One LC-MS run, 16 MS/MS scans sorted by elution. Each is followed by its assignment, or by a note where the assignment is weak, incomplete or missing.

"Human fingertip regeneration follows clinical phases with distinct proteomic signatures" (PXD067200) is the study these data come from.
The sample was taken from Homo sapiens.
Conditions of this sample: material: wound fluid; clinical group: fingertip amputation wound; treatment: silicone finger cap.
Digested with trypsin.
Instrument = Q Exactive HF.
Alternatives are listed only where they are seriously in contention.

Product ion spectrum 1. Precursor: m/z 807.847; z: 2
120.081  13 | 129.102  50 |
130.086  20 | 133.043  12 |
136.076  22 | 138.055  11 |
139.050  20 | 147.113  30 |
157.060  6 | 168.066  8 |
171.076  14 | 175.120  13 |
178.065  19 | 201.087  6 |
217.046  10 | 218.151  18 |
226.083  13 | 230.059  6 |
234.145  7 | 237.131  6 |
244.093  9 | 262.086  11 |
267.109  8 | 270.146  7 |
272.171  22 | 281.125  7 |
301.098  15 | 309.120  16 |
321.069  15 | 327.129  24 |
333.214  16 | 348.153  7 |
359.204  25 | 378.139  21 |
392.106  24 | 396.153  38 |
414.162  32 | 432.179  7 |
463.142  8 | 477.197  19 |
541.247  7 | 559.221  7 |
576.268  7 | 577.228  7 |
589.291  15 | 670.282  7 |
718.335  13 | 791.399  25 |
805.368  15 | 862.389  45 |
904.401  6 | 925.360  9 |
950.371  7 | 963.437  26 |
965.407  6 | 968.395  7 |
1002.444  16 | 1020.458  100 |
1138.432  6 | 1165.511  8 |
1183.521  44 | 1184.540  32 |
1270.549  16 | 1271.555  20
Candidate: (+42.01)-GGSTSYGTGSETESPR
Est. probability: 85%
Lower-ranked matches: something else, 15%
Mods: acetylation on the N-terminus
Elemental formula: C64H99N19O30
Calculated mass: 1613.6805 Da
Organism: Homo sapiens
Assignments: 1020.458 = y10; 862.389 = y8; 1183.521 = y11; 414.162 = b5-H2O; 963.437 = y9; 359.204 = y3; 327.129 = b4-H2O; 272.171 = y2; 136.076 = imm Y; 1271.555 = y12 isotope; 139.050 = b2-H2O; 1002.444 = y10-H2O; 1270.549 = y12; 589.291 = y5; 805.368 = y7; 226.083 = b3-H2O; 175.120 = y1; 718.335 = y6; 244.093 = b3; 1165.511 = y11-H2O; 577.228 = b6-H2O; 157.060 = b2

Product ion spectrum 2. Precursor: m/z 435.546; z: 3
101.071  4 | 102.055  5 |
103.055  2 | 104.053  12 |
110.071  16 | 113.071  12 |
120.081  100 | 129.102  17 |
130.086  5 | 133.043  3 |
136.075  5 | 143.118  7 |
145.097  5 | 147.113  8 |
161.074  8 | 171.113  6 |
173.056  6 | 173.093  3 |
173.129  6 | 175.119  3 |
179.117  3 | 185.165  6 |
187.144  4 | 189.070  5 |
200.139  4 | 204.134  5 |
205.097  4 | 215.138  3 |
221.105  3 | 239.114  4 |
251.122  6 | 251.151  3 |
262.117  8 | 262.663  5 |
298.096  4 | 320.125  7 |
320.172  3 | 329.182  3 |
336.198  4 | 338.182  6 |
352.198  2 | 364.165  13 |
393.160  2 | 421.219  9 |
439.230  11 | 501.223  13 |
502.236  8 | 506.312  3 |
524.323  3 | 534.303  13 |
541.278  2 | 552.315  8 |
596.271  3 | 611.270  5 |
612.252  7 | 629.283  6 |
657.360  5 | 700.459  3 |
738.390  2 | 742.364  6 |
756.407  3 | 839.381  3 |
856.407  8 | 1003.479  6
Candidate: LGMFNIQH(+57.02)C(+57.02)K
Est. probability: 70%
Lower-ranked matches: something else, 30%
Assignments: 120.081 = imm F; 129.102 = y1-H2O; 110.071 = imm H; 501.223 = y3; 104.053 = imm M; 161.074 = internal GM-CO; 147.113 = y1; 856.407 = y6; 262.117 = internal FN; 502.236 = y7++; 143.118 = a2; 612.252 = y4-NH3; 171.113 = b2; 1003.479 = y7; 742.364 = y5; 629.283 = y4; 130.086 = y1-NH3; 189.070 = internal GM; 611.270 = y4-H2O; 101.071 = imm Q; 133.043 = imm C(cam); 839.381 = y6-NH3; 596.271 = y9++; 393.160 = internal MFN

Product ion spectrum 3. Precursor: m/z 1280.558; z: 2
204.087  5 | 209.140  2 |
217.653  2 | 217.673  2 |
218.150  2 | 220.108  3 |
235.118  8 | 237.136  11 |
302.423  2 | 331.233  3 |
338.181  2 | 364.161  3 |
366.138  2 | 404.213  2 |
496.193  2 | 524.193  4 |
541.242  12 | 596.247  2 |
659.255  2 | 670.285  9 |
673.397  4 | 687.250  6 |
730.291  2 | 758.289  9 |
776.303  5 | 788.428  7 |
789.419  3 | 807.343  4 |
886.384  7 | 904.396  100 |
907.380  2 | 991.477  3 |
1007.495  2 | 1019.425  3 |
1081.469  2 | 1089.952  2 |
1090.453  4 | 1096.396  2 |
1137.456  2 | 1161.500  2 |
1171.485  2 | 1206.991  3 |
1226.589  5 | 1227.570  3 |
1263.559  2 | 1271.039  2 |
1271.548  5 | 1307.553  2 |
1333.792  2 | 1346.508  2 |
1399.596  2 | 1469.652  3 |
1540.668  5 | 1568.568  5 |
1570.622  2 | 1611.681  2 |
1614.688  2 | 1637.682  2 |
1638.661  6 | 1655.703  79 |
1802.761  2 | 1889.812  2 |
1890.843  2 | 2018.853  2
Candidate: TYETTLEK(+42.05)C(+57.02)C(+57.02)AAADPHEC(+57.02)YAK
Est. probability: 35%
Lower-ranked matches: something else, 65%
Assignments: 904.396 = y7; 541.242 = y4; 758.289 = internal PHEC(+57.02)YA; 670.285 = y5; 886.384 = y7-H2O; 687.250 = internal PHEC(+57.02)Y; 1271.548 = prec-H2O++; 1090.453 = y9; 807.343 = y6; 524.193 = internal PHEC(+57.02); 364.161 = internal PHE; 1019.425 = y8; 596.247 = b5; 1161.500 = y10; 1890.843 = b16; 218.150 = y2; 1399.596 = b11; 1081.469 = b18-H2O++

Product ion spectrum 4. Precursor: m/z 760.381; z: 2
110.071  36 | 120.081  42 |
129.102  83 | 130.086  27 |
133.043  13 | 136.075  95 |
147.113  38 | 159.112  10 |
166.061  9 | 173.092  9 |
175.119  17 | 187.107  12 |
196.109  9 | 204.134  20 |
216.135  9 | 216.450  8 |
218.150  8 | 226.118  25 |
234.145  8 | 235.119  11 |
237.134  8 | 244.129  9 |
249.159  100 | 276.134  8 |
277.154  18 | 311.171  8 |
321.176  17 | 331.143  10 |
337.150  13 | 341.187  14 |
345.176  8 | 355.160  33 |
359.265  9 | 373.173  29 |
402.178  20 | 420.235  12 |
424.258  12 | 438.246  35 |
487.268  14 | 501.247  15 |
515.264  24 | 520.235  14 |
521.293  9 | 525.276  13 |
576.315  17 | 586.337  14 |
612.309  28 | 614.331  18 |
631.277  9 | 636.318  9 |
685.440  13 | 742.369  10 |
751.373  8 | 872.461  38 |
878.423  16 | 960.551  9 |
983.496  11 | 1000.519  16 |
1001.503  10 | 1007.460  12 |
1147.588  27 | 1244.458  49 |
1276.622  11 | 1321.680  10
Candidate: (+27.99)-SKEFQLFSSPHGK
Est. probability: 80%
Lower-ranked matches: something else, 20%
Assignments: 129.102 = y1-H2O; 120.081 = imm F; 872.461 = y8; 147.113 = y1; 110.071 = imm H; 438.246 = y4; 355.160 = b3-H2O; 373.173 = b3; 612.309 = y6; 1147.588 = y10; 130.086 = y1-NH3; 226.118 = b2-H2O; 204.134 = y2; 1000.519 = y9; 520.235 = b4; 525.276 = y5; 420.235 = y4-H2O; 187.107 = y2-NH3; 983.496 = y9-NH3; 235.119 = internal PH; 1276.622 = y11; 216.135 = a2; 631.277 = b5-NH3; 244.129 = b2; 345.176 = a3; 751.373 = prec-H2O++; 276.134 = internal FQ

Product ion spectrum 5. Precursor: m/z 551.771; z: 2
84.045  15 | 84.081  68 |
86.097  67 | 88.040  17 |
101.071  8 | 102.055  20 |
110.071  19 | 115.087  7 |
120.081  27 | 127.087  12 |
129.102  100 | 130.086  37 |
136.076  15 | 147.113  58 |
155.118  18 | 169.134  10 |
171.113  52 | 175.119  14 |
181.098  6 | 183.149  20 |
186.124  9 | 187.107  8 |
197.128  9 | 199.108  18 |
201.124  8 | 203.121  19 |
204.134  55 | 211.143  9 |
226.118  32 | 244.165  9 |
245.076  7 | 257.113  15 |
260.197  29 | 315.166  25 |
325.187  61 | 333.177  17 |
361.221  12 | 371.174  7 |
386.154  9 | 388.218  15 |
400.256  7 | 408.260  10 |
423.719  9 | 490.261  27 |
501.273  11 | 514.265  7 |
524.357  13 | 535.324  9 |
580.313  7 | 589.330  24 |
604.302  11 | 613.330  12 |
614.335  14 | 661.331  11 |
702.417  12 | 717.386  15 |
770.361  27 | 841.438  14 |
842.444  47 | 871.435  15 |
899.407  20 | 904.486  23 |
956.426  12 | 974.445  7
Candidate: (+27.99)-LDELRDEGK
Est. probability: 90%
Lower-ranked matches: n/a
Mods: formylation on the N-terminus
Elemental formula: C45H75N13O19
Calculated mass: 1101.5302 Da
Organism: Homo sapiens
Assignments: 129.102 = y1-H2O; 84.081 = imm K-NH3; 86.097 = imm L/I; 147.113 = y1; 204.134 = y2; 130.086 = y1-NH3; 770.361 = b6; 315.166 = y3-H2O; 102.055 = imm E; 899.407 = b7; 88.040 = imm D; 333.177 = y3; 84.045 = imm E-H2O; 257.113 = b2; 717.386 = y6; 956.426 = b8; 604.302 = y5; 186.124 = y2-H2O; 423.719 = y7++; 386.154 = b3; 187.107 = y2-NH3

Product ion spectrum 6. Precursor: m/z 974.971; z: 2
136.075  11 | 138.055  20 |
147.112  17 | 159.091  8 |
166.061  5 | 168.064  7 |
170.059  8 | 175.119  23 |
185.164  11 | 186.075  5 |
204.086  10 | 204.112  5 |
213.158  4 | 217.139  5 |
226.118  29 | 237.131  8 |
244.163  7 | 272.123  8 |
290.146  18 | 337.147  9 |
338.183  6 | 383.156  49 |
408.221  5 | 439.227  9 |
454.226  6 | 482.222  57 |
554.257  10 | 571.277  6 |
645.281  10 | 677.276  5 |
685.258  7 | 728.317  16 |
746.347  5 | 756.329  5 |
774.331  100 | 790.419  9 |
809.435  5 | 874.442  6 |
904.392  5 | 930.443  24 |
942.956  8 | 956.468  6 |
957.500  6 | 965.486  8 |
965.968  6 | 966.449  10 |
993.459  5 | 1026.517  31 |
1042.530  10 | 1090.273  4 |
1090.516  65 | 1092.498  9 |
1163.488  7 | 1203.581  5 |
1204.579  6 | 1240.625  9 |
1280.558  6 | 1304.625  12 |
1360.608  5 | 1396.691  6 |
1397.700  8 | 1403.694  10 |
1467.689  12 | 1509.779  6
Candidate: (+27.99)-EPQVYTLPPSREEM(+15.99)TK
Est. probability: 40%
Lower-ranked matches: something else, 60%
Assignments: 1090.516 = y9; 482.222 = b4; 383.156 = b3; 1026.517 = y9-CH4SO; 147.112 = y1; 728.317 = b6-H2O; 1467.689 = y12; 136.075 = imm Y; 645.281 = b5; 966.449 = prec-NH3++; 1204.579 = y10 isotope; 956.468 = b8; 454.226 = a4; 965.968 = prec-H2O++; 1203.581 = y10; 746.347 = b6; 993.459 = y8

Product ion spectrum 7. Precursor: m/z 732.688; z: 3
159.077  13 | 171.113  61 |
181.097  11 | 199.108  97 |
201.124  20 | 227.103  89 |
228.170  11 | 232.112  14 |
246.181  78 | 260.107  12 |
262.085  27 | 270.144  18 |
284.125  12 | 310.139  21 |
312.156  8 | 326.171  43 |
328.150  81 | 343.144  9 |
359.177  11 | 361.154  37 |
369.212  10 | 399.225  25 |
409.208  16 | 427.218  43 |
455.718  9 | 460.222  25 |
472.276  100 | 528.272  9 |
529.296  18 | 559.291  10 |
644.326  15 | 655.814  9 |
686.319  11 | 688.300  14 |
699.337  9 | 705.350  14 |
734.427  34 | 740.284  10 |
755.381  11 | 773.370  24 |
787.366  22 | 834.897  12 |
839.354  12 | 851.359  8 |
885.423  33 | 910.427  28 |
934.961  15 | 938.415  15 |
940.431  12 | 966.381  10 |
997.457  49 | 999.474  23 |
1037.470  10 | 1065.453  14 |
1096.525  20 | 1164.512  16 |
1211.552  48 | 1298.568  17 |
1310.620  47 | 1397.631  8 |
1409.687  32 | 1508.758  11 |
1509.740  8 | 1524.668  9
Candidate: TPEVTC(+57.02)VVVDVSHED(+57.02)PEVK
Est. probability: 60%
Lower-ranked matches: TPEVTC(+57.02)VVVDVSHEDPE(+57.02)VK, 10%; something else, 30%
Same sequence; the site is what is uncertain.
Assignments for the leading candidate: 472.276 = y4; 199.108 = b2; 227.103 = internal PE; 328.150 = b3; 246.181 = y2; 171.113 = a2; 997.457 = y8; 1211.552 = y10; 1310.620 = y11; 326.171 = internal PEV; 427.218 = b4; 361.154 = internal VTC(+57.02); 885.423 = y15++; 1409.687 = y12; 910.427 = y7; 262.085 = internal TC(+57.02); 399.225 = a4; 460.222 = internal VTC(+57.02)V; 773.370 = y6; 999.474 = y17++; 787.366 = b7; 310.139 = b3-H2O; 1096.525 = y9; 201.124 = internal VT; 409.208 = b4-H2O; 644.326 = y5; 934.961 = y16++; 705.350 = y12++; 232.112 = internal C(+57.02)V-CO; 688.300 = b6; 260.107 = internal C(+57.02)V; 834.897 = y14++; 686.319 = internal PEVTC(+57.02)V; 359.177 = internal C(+57.02)VV; 228.170 = y2-H2O; 1508.758 = y13; 181.097 = b2-H2O; 655.814 = y11++; 343.144 = internal VTC(+57.02)-H2O; 455.718 = y7++

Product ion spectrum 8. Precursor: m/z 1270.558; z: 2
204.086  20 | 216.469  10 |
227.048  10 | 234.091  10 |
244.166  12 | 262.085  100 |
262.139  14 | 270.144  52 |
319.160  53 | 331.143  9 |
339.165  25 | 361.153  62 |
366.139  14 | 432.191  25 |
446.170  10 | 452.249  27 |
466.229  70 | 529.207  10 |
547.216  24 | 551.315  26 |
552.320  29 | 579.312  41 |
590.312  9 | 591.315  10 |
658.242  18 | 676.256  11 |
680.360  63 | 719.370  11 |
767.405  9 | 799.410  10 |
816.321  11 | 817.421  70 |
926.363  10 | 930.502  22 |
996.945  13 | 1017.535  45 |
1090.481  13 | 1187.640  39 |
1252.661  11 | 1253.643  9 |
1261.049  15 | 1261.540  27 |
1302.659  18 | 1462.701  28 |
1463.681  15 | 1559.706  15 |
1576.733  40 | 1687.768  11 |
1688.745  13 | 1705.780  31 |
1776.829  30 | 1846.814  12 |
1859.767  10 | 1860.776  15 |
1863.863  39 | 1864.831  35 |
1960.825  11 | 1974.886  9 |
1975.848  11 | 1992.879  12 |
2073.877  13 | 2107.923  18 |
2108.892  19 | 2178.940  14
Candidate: TC(+57.02)VADESAENC(+57.02)DK(+43.01)SLHTLFGDK
Est. probability: 90%
Lower-ranked matches: n/a
Mods: carbamidomethylation on C2, carbamidomethylation on C11 and carbamylation on K13
Elemental formula: C103H162N30O41S2
Calculated mass: 2539.0955 Da
Organism: Homo sapiens
Assignments: 262.085 = b2; 817.421 = y7; 466.229 = y4; 680.360 = y6; 361.153 = b3; 319.160 = y3; 1017.535 = y9; 579.312 = y5; 1864.831 = y16; 1261.540 = prec-H2O++; 432.191 = b4; 547.216 = b5; 930.502 = y8; 658.242 = b6-H2O; 1463.681 = y12; 262.139 = y2; 1090.481 = y19++; 816.321 = b8-H2O; 676.256 = b6; 529.207 = b5-H2O; 446.170 = internal C(+57.02)VAD; 234.091 = a2; 799.410 = y7-H2O; 331.143 = internal C(+57.02)VA

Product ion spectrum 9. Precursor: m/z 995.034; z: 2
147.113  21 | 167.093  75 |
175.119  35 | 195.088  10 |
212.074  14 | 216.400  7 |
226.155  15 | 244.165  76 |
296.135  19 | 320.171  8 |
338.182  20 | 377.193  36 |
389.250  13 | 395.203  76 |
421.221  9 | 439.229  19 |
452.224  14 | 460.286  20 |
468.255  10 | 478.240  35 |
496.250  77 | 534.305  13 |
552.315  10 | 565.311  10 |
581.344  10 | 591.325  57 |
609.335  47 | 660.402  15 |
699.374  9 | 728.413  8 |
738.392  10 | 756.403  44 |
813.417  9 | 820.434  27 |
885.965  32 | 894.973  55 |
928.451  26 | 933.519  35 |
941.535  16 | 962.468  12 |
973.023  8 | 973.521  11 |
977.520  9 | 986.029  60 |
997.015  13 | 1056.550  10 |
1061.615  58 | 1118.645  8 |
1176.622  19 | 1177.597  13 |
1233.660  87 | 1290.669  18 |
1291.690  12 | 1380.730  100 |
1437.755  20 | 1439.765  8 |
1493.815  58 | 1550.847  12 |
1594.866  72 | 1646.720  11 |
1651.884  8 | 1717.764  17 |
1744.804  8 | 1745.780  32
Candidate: SLH(+57.02)TLFGDKLC(+57.02)TVATLR
Est. probability: 65%
Lower-ranked matches: (+57.02)-SLHTLFGDKLC(+57.02)TVATLR, 10%; something else, 25%
Same sequence; the site is what is uncertain.
Assignments for the leading candidate: 1380.730 = y12; 1233.660 = y11; 496.250 = b4; 395.203 = b3; 1594.866 = y14; 986.029 = prec-H2O++; 1061.615 = y9; 1493.815 = y13; 591.325 = b5-H2O; 894.973 = y15++; 609.335 = b5; 756.403 = b6; 377.193 = b3-H2O; 175.119 = y1; 933.519 = y8; 478.240 = b4-H2O; 885.965 = y15-H2O++; 820.434 = y7; 928.451 = b8; 460.286 = y4; 296.135 = internal H(+57.02)T; 660.402 = y6; 389.250 = y3; 738.392 = b6-H2O; 581.344 = a5; 1056.550 = b9; 468.255 = a4; 813.417 = b7; 728.413 = a6

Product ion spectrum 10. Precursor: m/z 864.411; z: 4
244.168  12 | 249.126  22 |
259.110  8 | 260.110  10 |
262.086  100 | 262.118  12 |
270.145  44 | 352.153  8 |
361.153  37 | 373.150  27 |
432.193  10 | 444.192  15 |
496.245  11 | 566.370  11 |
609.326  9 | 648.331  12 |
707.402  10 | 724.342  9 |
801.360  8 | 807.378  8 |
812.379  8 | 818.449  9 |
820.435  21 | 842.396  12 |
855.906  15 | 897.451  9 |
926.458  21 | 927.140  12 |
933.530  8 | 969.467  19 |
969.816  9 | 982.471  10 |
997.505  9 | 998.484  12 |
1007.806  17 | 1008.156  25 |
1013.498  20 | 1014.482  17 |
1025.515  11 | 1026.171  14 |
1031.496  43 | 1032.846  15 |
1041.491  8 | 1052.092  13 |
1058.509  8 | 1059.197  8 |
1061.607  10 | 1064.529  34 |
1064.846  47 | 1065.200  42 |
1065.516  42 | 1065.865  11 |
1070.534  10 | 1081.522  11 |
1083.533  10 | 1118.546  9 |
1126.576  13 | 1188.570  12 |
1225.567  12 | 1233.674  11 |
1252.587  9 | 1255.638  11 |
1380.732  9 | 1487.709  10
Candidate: TC(+57.02)VADESAENC(+57.02)DK(+43.01)SLHTLFGDKLC(+57.02)TVATLR
Est. probability: 30%
Lower-ranked matches: something else, 70%
Assignments: 262.086 = b2; 1065.200 = y28+++; 361.153 = b3; 820.435 = y7; 1052.092 = y18++; 927.140 = y24+++; 1233.674 = y11; 432.193 = b4; 1061.607 = y9; 1380.732 = y12; 1118.546 = y29+++; 933.530 = y8

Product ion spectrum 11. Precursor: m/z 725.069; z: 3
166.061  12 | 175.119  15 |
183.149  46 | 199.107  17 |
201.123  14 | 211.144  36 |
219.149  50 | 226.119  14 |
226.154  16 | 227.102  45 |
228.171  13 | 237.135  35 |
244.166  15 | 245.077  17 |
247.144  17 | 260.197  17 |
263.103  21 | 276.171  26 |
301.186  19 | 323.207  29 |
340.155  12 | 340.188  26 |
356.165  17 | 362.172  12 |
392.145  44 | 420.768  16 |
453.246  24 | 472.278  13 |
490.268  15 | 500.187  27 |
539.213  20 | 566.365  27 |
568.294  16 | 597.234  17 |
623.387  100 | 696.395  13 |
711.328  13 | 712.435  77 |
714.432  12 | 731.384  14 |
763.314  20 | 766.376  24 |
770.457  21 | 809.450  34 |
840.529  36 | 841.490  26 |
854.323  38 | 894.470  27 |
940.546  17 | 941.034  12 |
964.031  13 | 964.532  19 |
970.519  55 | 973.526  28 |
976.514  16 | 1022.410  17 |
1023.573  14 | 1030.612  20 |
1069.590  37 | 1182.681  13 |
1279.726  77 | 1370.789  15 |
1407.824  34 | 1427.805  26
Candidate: KVFDEFKPLVEEPQNLIK
Est. probability: 99%
Lower-ranked matches: n/a
Mods: none
Elemental formula: C102H161N23O29
Calculated mass: 2172.1831 Da
Organism: Homo sapiens
Assignments: 712.435 = y6; 1279.726 = y11; 970.519 = y8; 392.145 = internal FDE; 1069.590 = y9; 211.144 = b2-NH3; 1407.824 = y12; 973.526 = y16++; 894.470 = b7; 841.490 = y7; 766.376 = b6; 453.246 = internal PQNL; 539.213 = internal FDEF; 260.197 = y2; 568.294 = internal PLVEE; 490.268 = b4; 244.166 = y4++; 731.384 = b12++; 1182.681 = y10; 228.171 = b2; 362.172 = internal VFD

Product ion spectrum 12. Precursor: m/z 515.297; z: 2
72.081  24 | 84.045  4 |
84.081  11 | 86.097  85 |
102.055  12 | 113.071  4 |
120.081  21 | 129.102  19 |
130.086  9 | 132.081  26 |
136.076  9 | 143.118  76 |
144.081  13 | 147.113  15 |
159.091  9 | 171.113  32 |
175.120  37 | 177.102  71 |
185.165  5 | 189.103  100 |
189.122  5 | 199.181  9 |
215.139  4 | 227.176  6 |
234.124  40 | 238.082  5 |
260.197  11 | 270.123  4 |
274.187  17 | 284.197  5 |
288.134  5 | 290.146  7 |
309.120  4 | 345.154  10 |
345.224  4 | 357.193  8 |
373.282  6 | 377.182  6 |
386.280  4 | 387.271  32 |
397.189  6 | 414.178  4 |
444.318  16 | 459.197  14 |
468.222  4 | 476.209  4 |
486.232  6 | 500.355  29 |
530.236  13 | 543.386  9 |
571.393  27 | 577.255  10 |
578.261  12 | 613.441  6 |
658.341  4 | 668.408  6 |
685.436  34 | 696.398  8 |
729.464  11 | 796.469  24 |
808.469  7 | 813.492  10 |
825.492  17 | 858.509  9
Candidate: (+57.02)-TWNAVLLR
Est. probability: 50%
Lower-ranked matches: something else, 50%
Assignments: 86.097 = imm L/I; 175.120 = y1; 685.436 = y6; 500.355 = y4; 571.393 = y5; 72.081 = imm V; 459.197 = b3; 530.236 = b4; 345.154 = b2; 159.091 = imm W; 668.408 = y6-NH3; 284.197 = internal AVL

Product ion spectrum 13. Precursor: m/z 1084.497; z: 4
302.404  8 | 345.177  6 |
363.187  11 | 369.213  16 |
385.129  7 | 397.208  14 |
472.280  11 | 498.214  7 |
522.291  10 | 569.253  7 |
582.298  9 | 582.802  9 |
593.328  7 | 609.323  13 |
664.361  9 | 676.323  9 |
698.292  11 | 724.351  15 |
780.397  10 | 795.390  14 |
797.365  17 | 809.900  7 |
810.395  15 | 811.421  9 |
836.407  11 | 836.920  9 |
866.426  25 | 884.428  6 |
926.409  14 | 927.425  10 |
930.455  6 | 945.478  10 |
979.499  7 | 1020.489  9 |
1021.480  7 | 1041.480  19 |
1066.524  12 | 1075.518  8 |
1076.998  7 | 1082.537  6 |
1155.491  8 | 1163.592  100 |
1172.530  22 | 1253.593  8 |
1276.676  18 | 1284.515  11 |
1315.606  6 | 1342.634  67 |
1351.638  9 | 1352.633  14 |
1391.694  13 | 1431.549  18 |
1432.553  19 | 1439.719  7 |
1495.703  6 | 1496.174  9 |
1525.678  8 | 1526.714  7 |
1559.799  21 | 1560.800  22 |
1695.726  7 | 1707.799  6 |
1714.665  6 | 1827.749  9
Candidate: EC(+57.02)C(+57.02)EK(+58.01)PLLEKSHC(+57.02)IAEVENDEM(+15.99)PADLPSLAADFVESK
Est. probability: 15%
Lower-ranked matches: EC(+57.02)C(+57.02)EKPLLEK(+58.01)SHC(+57.02)IAEVENDEM(+15.99)PADLPSLAADFVESK, 15%; something else, 70%
Same sequence; the site is what is uncertain.
Assignments for the leading candidate: 1163.592 = y11; 866.426 = y8; 1560.800 = y15 isotope; 1559.799 = y15; 1276.676 = y12; 369.213 = internal PSLA; 724.351 = y6; 397.208 = internal PADL; 795.390 = y7; 609.323 = y5; 1391.694 = y13; 1066.524 = y10; 363.187 = y3; 780.397 = y15++; 582.802 = y11++ isotope; 582.298 = y11++; 979.499 = y9; 385.129 = internal SHC(+57.02); 498.214 = internal SHC(+57.02)I; 345.177 = y3-H2O

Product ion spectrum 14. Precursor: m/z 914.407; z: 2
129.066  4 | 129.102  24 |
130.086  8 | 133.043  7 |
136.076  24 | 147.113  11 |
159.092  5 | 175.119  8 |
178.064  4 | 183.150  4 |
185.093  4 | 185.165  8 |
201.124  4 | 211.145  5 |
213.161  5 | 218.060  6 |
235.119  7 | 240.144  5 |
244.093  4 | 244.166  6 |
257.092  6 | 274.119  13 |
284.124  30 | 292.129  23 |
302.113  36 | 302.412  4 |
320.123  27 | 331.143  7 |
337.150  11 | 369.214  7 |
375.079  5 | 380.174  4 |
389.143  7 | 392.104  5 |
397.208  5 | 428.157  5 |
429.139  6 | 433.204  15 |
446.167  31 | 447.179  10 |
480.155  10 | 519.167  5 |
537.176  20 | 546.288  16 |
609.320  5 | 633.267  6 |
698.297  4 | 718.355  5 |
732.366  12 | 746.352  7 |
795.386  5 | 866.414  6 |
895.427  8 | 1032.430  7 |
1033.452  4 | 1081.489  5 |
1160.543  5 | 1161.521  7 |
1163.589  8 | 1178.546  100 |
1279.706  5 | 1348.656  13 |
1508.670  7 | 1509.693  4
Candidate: (+42.01)-NYC(+57.02)GLPGEYWLGNDK
Est. probability: 85%
Lower-ranked matches: something else, 15%
Mods: acetylation on the N-terminus and carbamidomethylation on C3
Elemental formula: C82H114N20O26S
Calculated mass: 1826.7934 Da
Organism: Homo sapiens
Assignments: 1178.546 = y10; 302.113 = b2-H2O; 284.124 = internal PGE; 320.123 = b2; 129.102 = y1-H2O; 136.076 = imm Y; 292.129 = a2; 537.176 = b4; 546.288 = y5; 433.204 = y4; 1348.656 = y12; 732.366 = y6; 147.113 = y1; 480.155 = b3; 130.086 = y1-NH3; 895.427 = y7; 1508.670 = y13; 1161.521 = y10-NH3; 746.352 = internal PGEYWL; 133.043 = imm C(cam); 331.143 = internal C(+57.02)GL; 633.267 = internal PGEYW; 218.060 = internal C(+57.02)G; 159.092 = imm W; 1081.489 = y9; 397.208 = internal LPGE; 519.167 = b4-H2O; 211.145 = internal LP; 1160.543 = y10-H2O; 129.066 = a1; 183.150 = internal LP-CO

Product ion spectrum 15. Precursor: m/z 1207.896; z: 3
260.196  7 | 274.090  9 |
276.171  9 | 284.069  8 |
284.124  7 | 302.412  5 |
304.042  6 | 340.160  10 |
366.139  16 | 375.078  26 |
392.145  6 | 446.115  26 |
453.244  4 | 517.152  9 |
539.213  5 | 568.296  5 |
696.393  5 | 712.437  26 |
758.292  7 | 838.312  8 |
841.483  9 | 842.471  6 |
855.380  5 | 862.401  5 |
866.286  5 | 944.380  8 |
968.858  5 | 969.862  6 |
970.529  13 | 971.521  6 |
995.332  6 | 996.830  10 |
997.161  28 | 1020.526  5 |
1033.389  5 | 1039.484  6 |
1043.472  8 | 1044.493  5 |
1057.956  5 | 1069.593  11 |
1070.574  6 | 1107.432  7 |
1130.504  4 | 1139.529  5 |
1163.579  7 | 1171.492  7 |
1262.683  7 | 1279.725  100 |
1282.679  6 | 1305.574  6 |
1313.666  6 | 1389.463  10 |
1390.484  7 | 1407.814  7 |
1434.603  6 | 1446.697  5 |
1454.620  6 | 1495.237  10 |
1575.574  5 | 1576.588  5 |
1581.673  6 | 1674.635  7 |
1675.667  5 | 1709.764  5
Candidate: C(+57.02)C(+57.02)AAADPHEC(+57.02)YAK(+43.01)VFDEFKPLVEEPQNLIK
Est. probability: 30%
Lower-ranked matches: something else, 70%
Assignments: 1279.725 = y11; 712.437 = y6; 970.529 = y8; 1069.593 = y9; 340.160 = internal PQN; 841.483 = y7; 1407.814 = y12; 1262.683 = y11-NH3; 260.196 = y2; 284.124 = internal ADP; 758.292 = internal PHEC(+57.02)YA; 392.145 = internal FDE; 842.471 = y14++; 568.296 = internal PLVEE; 539.213 = internal FDEF; 453.244 = internal PQNL

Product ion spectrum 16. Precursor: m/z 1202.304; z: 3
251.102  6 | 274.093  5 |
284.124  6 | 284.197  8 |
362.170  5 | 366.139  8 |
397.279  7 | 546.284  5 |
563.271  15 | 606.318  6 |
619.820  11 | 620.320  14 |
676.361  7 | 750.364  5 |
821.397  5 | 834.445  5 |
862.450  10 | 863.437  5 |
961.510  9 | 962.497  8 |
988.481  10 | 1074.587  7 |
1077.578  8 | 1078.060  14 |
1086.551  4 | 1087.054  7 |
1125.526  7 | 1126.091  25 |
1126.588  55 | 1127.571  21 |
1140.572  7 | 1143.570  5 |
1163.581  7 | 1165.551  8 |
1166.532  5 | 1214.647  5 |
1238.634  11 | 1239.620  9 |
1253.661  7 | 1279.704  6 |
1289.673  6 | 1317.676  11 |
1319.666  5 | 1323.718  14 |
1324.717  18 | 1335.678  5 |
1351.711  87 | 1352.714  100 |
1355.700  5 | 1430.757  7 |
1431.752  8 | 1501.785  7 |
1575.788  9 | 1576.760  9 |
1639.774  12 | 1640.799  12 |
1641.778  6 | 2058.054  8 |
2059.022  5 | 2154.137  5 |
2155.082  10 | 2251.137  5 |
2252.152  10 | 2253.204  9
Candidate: not identified